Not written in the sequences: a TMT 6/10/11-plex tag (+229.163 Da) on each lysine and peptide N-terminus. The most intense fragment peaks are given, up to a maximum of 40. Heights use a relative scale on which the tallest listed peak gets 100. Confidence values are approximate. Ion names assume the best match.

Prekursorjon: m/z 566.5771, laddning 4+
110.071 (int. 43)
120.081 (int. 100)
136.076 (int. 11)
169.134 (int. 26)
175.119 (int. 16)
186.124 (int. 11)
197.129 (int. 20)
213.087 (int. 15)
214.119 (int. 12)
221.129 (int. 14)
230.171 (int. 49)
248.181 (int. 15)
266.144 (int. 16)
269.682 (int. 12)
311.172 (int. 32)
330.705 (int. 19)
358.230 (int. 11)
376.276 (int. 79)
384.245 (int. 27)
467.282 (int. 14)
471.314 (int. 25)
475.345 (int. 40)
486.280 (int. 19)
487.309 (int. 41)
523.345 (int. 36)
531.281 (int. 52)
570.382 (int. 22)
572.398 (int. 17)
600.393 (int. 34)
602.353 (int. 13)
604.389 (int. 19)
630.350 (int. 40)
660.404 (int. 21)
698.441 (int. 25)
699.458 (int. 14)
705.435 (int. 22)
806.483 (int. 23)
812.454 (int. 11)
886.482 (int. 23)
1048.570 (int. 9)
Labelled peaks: 376.28 is y1, 475.35 is y2, 604.39 is y3, 705.44 is y4, 806.48 is y5, 384.25 is b2, 531.28 is b3, 630.35 is b4, 1048.57 is b8, 467.28 is b3-CH4SO, 812.45 is b6-H2O, 602.35 is a4, 169.13 is int PV-CO, 186.12 is int VN-CO, 197.13 is int PV, 214.12 is int VN, 311.17 is int PVN, 120.08 is immonium F, 230.17 is tag ion
Top candidate: PGM(ox)VVTFAPVNVTTEVK
Reliability: high
Elemental formula: C97[13C]8H173N21[15N]2O29S
Monoisotopic mass: 2262.2699 Da
Explained intensity: 57%
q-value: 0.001
Measured neutral mass: 2262.279 Da
Residues the ladder does not order: P1-G2, V5-A8, P9-V12

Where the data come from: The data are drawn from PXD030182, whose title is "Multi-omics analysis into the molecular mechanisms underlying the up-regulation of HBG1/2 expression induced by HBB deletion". The sample is from Homo sapiens. Recorded for this sample: strain: HUDEP2; material: cells; mixed conditions: wild type and HBB knockout. Peptides were generated by digestion with trypsin. Spectra from LTQ Orbitrap, fragmentation method HCD.